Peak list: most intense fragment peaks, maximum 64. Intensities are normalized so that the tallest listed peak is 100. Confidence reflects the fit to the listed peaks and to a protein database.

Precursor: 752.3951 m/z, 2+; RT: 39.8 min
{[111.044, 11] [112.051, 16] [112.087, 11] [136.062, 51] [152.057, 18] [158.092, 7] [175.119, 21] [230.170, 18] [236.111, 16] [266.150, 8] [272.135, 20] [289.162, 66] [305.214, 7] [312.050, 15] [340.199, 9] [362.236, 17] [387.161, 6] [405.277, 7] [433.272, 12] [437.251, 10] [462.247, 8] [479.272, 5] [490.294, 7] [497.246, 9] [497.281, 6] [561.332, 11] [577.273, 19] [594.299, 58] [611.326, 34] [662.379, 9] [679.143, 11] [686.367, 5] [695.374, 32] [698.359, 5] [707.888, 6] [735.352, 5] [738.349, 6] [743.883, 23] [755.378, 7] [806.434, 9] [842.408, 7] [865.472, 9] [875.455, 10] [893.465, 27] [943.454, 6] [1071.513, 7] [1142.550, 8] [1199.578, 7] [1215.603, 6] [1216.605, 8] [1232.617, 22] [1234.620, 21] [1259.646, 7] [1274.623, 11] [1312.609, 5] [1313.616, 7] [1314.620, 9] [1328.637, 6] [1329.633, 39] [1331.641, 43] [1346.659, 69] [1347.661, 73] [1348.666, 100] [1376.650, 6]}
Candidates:
1) [TMTpro]-GAGATSGSPPAGRN (confidence 99%)
Modifications: a TMTpro tag on the N-terminus
Elemental formula: C55[13C]7H103N19[15N]2O22
Monoisotopic mass: 1502.7762 Da
Mass error: -0.4 ppm
Bonds covered: 10 of 13
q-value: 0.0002
Organism: Homo sapiens
Residues whose order the peaks leave open: P9-G12
Interpreted peaks:
m/z 112.087: imm R-NH3
m/z 266.150: int. PPA
m/z 272.135: y2-NH3
m/z 289.162: y2
m/z 305.214: whole tag
m/z 362.236: b1
m/z 405.277: a2
m/z 433.272: b2
m/z 479.272: int. PPAGR
m/z 490.294: b3
m/z 497.246: y5-NH3
m/z 561.332: b4
m/z 594.299: y6-NH3
m/z 611.326: y6
m/z 662.379: b5
m/z 686.367: b13^2
m/z 698.359: y7
m/z 738.349: y8-NH3
m/z 743.883: precursor-NH3^2
m/z 755.378: y8
m/z 806.434: b7
m/z 842.408: y9
m/z 865.472: a8
m/z 875.455: b8-H2O
m/z 893.465: b8
m/z 943.454: y10
m/z 1071.513: y12
m/z 1142.550: y13

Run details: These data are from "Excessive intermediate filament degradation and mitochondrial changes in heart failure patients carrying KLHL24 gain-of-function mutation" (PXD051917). The sample originates from Homo sapiens. Cleavage enzyme: trypsin. MS2 spectra: HCD, acquired on Orbitrap Exploris 480.